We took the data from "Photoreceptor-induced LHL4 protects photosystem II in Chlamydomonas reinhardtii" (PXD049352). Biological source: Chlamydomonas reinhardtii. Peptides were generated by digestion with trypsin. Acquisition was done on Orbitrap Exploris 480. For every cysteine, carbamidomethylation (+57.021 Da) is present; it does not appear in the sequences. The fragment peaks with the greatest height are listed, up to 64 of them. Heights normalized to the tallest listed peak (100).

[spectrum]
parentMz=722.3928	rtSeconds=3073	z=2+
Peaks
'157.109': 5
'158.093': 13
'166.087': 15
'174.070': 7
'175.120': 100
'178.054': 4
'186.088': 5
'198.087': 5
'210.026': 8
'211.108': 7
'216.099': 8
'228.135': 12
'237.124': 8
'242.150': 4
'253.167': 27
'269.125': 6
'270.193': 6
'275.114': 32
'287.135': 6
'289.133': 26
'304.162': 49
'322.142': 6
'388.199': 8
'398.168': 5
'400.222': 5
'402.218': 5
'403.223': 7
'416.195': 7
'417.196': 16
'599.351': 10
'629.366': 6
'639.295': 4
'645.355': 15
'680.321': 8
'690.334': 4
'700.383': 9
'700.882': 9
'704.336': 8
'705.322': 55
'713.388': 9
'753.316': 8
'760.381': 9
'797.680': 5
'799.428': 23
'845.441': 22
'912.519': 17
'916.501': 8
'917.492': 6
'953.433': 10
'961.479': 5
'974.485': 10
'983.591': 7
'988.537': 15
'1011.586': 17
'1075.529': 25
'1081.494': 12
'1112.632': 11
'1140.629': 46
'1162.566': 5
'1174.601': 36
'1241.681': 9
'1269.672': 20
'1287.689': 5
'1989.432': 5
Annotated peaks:
mz,ion
175.120,y1 +R
304.162,y2 +E
645.355,y5 +LVE
845.441,y7 +AE
974.485,y8 +E
1075.529,y9 +T
1174.601,y10 +V
270.193,b2 +LR
599.351,b5 +VTE
799.428,b7 +AE
400.222,b7++
912.519,b8 +L
1011.586,b9 +V
1140.629,b10 +E
1269.672,b11 +E
157.109,y1-H2O
158.093,y1-NH3
287.135,y2-NH3
253.167,b2-NH3
983.591,a9
1112.632,a10
1241.681,a11
713.388,precursor-H2O++
Best candidate: LRVTEAELVEER, 99%
Modified residues: none | Elemental formula: C61H106N18O22 | Calculated mass: 1442.7729 Da | Mass error: -1.3 ppm | Intensity explained: 55% | Bonds covered: 9 of 11 | Observed mass: 1442.771 Da | Order not shown by the fragments: L1-R2, A6-E7